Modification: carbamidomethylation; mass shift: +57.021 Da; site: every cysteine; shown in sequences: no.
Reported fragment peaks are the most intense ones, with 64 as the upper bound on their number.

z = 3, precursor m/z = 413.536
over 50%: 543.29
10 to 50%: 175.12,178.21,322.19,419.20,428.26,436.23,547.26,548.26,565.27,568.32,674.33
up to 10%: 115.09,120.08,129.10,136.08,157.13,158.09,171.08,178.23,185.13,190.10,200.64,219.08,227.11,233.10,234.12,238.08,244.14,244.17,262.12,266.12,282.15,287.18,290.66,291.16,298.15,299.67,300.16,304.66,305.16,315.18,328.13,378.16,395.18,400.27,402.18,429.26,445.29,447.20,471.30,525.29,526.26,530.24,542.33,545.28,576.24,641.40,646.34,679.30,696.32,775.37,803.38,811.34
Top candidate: SRALDMENFR
Assignment confidence: almost certain
Other possibilities: none
Modifications: none
Molecular formula: C51H83N17O17S
Cleavages seen: 8 of 9
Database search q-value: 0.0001
Observed mass: 1237.586 Da
Annotation: 175.12 [y1], 322.19 [y2], 436.23 [y3], 565.27 [y4], 696.32 [y5], 811.34 [y6], 244.14 [b2], 315.18 [b3], 158.09 [b3^2], 428.26 [b4], 543.29 [b5], 674.33 [b6], 803.38 [b7], 305.16 [y2-NH3], 419.20 [y3-NH3], 547.26 [y4-H2O], 227.11 [b2-NH3], 298.15 [b3-NH3], 526.26 [b5-NH3], 287.18 [a3], 400.27 [a4], 646.34 [a6], 157.13 [internal AL-CO], 185.13 [internal AL], 234.12 [internal NF-CO], 262.12 [internal NF], 120.08 [immonium F]

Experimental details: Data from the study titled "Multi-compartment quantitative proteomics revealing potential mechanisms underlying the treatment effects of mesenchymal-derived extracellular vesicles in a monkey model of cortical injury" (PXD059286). The biological material was derived from Macaca mulatta. Conditions of this sample: material: depleted plasma; health: cortical injury of primary motor cortex; time: 14 days after injury (before second infusion). The sample was digested using trypsin. MS/MS on Orbitrap Fusion Lumos, fragmentation by HCD.